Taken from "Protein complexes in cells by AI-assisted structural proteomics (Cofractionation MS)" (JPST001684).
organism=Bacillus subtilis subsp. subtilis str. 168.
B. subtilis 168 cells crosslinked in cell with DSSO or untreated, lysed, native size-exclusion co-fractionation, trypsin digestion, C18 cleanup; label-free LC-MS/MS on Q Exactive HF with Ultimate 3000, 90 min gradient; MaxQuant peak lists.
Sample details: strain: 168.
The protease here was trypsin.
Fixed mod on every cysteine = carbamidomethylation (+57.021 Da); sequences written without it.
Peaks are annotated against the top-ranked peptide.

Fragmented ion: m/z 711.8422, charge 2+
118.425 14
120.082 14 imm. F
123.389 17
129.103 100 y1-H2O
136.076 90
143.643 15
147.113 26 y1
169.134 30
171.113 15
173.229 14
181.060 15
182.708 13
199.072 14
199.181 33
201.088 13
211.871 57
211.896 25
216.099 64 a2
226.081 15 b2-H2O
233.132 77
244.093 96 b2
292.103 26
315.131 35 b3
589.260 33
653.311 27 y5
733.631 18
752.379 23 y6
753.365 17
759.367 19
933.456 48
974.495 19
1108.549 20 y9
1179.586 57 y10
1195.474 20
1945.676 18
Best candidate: NEADQLVFQ(+0.98)TEK [more likely than not]